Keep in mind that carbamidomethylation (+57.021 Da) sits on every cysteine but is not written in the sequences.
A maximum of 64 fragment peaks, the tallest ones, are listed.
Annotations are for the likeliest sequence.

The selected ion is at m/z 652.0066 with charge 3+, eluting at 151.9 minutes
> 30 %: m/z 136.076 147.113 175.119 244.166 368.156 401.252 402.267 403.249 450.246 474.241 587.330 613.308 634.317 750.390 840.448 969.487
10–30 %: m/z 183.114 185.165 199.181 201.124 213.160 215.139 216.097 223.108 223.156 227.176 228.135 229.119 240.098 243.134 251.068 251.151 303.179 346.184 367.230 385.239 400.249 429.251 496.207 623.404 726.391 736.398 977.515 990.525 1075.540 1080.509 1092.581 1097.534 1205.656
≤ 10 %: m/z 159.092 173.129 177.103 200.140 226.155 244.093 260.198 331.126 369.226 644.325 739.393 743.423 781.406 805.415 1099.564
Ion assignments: 175.119 = y_1+ +R, 303.179 = y_2+ +Q, 450.246 = y_3+ +F, 613.308 = y_4+ +Y, 726.391 = y_5+ +L, 840.448 = y_6+ +N, 969.487 = y_7+ +E, 1097.534 = y_8+ +Q, 227.176 = b_2+ +IL, 644.325 = b_6+, 1080.509 = y_8-NH3+, 739.393 = b_7-H2O+, 199.181 = a_2+, 331.126 = int. SNE, 136.076 = Y immonium
Potential peptides:
1. ILSNESLVQENLYFQR picked at isotope +1, medium, 80%
2. ILSN(deam)ESLVQENLYFQR, very low, 5%
The 1 Da shift has two readings: isotope or deamidation.
Protein match: Protein-arginine deiminase type-2 (PADI2, Q9Y2J8)
Location: 531-546
Measured neutral mass: 1952.998 Da (M+1 peak)

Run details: The sample was taken from Homo sapiens. Recorded for this sample: material: colon mucosa biopsy; clinical group: rheumatoid arthritis, gastrointestinal healthy; method: label-free LC-MS/MS, Q Exactive Plus, positive DDA. Enzyme used for proteolysis: trypsin. Ions fragmented via HCD.